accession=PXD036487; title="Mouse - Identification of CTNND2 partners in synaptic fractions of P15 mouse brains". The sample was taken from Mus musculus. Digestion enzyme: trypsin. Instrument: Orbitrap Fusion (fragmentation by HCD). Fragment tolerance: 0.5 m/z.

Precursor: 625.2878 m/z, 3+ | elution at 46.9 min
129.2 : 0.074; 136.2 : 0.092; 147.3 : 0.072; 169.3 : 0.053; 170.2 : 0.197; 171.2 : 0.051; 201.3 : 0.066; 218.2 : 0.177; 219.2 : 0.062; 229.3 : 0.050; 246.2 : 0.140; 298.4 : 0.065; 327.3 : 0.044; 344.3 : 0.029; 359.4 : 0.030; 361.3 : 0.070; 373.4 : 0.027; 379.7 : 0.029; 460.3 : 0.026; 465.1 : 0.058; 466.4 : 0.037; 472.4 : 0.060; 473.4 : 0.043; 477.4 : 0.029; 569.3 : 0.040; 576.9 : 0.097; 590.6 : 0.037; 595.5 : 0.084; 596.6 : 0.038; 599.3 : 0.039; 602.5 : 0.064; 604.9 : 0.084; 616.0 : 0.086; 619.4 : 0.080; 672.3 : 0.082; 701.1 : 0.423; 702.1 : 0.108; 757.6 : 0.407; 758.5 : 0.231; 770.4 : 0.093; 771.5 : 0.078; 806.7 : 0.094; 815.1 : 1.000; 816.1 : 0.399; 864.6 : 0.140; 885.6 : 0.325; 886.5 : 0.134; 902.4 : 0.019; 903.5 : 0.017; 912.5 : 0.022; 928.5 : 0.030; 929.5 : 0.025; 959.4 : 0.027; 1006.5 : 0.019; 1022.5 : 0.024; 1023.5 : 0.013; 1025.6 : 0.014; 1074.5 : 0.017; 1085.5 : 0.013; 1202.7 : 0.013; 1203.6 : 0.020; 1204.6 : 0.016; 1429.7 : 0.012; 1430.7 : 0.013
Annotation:
y3 +QYR	466.4
y4 +E	595.5
y4++	298.4
y5++ +Y	379.7
y8 +GGS	959.4
y9 +D	1074.5
y10++ +R	616.0
y11++ +L	672.3
y12++ +G	701.1
y13++ +L	757.6
y14++ +D	815.1
b2 +NM	246.2
b3 +D	361.3
y7-NH3	885.6
b2-NH3	229.3
b3-NH3	344.3
a2	218.2
precursor-H2O+++	619.4
imm Y	136.2
y4 iso1	596.6
y7-NH3 iso1	886.5
Sequences that fit:
- NMDLGLRDGGSYEQYR [99%]
Modified residues: none | Formula: C78H120N24O28S | Precursor mass error: -0.5 ppm | Explained intensity: 56% | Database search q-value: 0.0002 | Protein's organism: Mus musculus | Residues the ladder does not order: N1-M2, G9-S11, Q14-R16